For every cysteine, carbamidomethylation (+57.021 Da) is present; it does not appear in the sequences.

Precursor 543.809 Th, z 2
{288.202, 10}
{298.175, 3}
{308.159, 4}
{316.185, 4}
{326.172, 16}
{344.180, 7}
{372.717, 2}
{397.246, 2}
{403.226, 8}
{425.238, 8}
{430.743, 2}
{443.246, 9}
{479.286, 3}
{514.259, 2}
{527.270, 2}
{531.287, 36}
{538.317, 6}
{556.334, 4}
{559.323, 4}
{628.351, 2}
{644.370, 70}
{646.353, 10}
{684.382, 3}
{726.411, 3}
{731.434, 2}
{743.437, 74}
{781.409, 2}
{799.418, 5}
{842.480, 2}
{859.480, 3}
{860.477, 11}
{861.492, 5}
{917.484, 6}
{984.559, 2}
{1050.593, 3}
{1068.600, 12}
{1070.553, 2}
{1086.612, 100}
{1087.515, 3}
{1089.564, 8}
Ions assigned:
m/z 288.202: y(2)
m/z 316.185: a(2)
m/z 326.172: b(2)-H2O
m/z 344.180: b(2)
m/z 403.226: y(3)
m/z 425.238: b(3)-H2O
m/z 443.246: b(3)
m/z 479.286: y(7) 2+
m/z 514.259: y(4)-NH3
m/z 531.287: y(4)
m/z 538.317: b(4)-H2O
m/z 556.334: b(4)
m/z 644.370: y(5)
m/z 684.382: b(5)
m/z 726.411: y(6)-NH3
m/z 743.437: y(6)
m/z 781.409: b(6)-H2O
m/z 799.418: b(6)
m/z 1086.612: p
Best candidate: EK(hib)VLQDIR (prob. 90%)
Modifications: hydroxyisobutyrylation on K2 | Explained intensity: 81% | Measured neutral mass: 1085.603 Da | Order not shown by the fragments: I7-R8

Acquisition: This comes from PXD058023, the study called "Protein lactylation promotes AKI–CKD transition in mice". The biological material was derived from Mus musculus. Sample details: material: kidney. Cleaved with trypsin. Instrument for these spectra: timsTOF Pro. Note that fragments of known charge are reported as if singly charged.